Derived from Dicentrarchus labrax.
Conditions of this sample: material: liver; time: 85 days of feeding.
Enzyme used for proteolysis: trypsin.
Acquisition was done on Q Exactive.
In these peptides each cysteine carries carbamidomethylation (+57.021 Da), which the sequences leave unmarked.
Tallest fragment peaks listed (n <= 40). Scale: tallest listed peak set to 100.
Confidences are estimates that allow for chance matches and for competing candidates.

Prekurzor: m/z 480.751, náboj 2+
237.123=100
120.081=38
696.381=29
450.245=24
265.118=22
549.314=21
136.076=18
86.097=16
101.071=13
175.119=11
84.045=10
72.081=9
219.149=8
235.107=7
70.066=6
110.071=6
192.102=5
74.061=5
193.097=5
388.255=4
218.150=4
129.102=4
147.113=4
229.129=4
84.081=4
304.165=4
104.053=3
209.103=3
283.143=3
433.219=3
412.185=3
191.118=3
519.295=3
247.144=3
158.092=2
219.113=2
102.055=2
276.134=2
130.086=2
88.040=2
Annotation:
  237.12 a2
  120.08 immonium F
  696.38 y6
  450.25 y4
  265.12 b2
  549.31 y5
  136.08 immonium Y
  175.12 y1
  72.08 immonium V
  219.15 int FV-CO
  74.06 a1
  229.13 y2-NH3
  304.17 int FVG
  433.22 y4-NH3
  412.19 b3
  191.12 int FA-CO
  247.14 int FV
  158.09 y1-NH3
  219.11 int FA
  276.13 int GFA
Proposed sequence: TYFVGFAR (prob. 0.95)
Modifications: none | Formula: C47H65N11O11 | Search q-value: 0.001 | Observed mass: 959.487 Da | Termini: one end was not made by the enzyme